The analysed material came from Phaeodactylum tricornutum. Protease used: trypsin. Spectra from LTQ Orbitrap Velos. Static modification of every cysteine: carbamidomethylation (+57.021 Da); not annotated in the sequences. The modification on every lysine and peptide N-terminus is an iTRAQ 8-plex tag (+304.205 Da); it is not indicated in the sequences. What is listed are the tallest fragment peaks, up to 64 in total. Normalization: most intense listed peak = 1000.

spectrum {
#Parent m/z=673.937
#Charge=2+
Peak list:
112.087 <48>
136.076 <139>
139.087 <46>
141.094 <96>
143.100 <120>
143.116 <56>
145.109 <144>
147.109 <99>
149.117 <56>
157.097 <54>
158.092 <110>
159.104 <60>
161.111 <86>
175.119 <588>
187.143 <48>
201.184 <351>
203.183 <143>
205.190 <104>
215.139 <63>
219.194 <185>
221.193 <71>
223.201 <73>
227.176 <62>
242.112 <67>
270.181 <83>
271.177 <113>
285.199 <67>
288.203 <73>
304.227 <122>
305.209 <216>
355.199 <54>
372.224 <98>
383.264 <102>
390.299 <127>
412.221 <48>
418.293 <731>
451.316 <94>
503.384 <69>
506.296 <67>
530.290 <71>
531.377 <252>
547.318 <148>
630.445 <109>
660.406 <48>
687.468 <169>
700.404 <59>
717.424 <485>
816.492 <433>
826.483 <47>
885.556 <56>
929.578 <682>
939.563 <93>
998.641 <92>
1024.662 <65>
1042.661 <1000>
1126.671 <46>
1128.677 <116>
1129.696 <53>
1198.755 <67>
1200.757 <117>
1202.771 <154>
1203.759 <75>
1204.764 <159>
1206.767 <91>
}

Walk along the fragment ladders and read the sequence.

With m/z 673.937 and charge 2+, the precursor has a neutral mass of 1345.859 Da.

The y-ion series, read from the C-terminus, with a start of 19.018 (water plus a proton):
y1 175.119: +156.101 = R
y2 288.203: +113.084 = L/I
y 547.318: +259.115 = possibly C(+57.02) + V, or M + Q (order not shown)
y 660.406: +113.088 = L/I
y 717.424: +57.018 = G
y 816.492: +99.068 = V
y 929.578: +113.086 = L/I
Final y -> MH+: 417.29 = L/I with the terminal +304.21

b-ion ladder, read starting at the N-terminus, from a single proton (1.007):
b1 418.293: +417.286 = L/I with the terminal +304.21
b2 531.377: +113.084 = L/I
b3 630.445: +99.068 = V
b4 687.468: +57.023 = G

The steps fix LLVGL{259.115}LR, where a mass stands for residues that they leave open. L is written for L/I.

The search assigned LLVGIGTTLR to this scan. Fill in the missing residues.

259.115: GTT, 259.117 by calculation
Total: 1345.860 Da calculated, 1345.859 Da from the precursor.

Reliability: very strong, 99%
Ion assignments:
- 112.087: imm(R-NH3)
- 157.097: int. VG
- 158.092: y(1)-NH3
- 175.119: y(1)
- 187.143: int. TL-CO
- 215.139: int. TL
- 270.181: int. LVG
- 271.177: y(2)-NH3
- 288.203: y(2)
- 372.224: y(3)-NH3
- 383.264: int. LVGI
- 390.299: a(1)
- 418.293: b(1)
- 503.384: a(2)
- 530.290: y(5)-NH3
- 531.377: b(2)
- 547.318: y(5)
- 630.445: b(3)
- 660.406: y(6)
- 687.468: b(4)
- 700.404: y(7)-NH3
- 717.424: y(7)
- 816.492: y(8)
- 929.578: y(9)